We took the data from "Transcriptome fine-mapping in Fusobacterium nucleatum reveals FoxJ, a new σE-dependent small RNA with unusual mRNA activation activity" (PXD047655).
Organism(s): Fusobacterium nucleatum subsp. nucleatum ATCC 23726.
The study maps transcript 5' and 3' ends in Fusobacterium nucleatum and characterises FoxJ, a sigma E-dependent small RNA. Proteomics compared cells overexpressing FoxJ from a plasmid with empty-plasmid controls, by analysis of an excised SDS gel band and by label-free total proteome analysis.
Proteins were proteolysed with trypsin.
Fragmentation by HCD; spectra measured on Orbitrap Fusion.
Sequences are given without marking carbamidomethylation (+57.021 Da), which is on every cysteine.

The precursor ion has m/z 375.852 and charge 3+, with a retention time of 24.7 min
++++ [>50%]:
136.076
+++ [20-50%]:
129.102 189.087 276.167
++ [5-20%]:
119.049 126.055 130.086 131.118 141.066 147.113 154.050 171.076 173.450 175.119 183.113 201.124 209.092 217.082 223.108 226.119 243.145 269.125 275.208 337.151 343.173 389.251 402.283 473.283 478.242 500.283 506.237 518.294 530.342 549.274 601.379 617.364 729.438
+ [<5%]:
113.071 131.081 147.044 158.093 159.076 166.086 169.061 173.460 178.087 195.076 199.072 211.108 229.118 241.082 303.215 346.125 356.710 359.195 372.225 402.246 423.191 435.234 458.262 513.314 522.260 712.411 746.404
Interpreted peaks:
- y1 +K, 147.113
- y2 +K, 275.208
- y3 +N, 389.251
- y4 +E, 518.294
- y5 +V, 617.364
- y6 +E, 746.404
- y1-H2O, 129.102
- y1-NH3, 130.086
- y3-NH3, 372.225
- y4-H2O, 500.283
- a2, 223.108
- int. SEE, 346.125
- Imm-Y, 136.076
Proposed peptide: YSEEVENKK [0.99]
Bonds covered: 6 of 8
Protein's organism: Fusobacterium nucleatum
Observed mass: 1124.534 Da
Order not fixed by the main ion series: Y1-E3